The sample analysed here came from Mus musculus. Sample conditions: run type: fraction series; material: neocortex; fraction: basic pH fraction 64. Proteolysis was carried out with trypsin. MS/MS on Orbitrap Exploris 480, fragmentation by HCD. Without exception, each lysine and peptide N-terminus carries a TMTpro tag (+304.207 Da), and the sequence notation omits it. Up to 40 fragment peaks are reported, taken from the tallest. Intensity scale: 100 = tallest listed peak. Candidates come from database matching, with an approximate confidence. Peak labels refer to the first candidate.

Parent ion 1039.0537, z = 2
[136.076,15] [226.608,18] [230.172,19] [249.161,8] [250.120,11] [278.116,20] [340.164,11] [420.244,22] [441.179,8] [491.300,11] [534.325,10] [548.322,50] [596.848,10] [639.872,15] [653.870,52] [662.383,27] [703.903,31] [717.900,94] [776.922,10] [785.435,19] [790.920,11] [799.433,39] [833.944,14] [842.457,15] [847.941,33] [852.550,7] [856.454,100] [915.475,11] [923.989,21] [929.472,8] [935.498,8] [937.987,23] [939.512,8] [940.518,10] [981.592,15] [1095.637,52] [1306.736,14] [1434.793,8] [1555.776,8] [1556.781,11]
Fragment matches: 420.24 -> b1 +D, 852.55 -> b2 +K, 981.59 -> b3 +E, 1095.64 -> b4 +N, 1306.74 -> b6 +PN, 653.87 -> b6^2, 1434.79 -> b7 +Q, 717.90 -> b7^2, 799.43 -> b8^2 +Y, 856.45 -> b9^2 +N, 937.99 -> b10^2 +Y, 790.92 -> b8-NH3^2, 847.94 -> b9-NH3^2, 929.47 -> b10-NH3^2, 250.12 -> internal YN-CO, 278.12 -> internal YN, 340.16 -> internal PNQ, 441.18 -> internal YNY, 136.08 -> Y immonium
Interpretation: DKENPNQYNYIA (prob. 99%)
PTMs: only the fixed ones
Calculated monoisotopic mass: 2076.0773 Da
Intensity explained: 62%
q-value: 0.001
Protein match: Cullin-4B (Cul4b, A2A432)
Residues: 959-970
Protein's organism: Mus musculus
Measured neutral mass: 2076.093 Da
Stretches of unproven order: P5-N6, I11-A12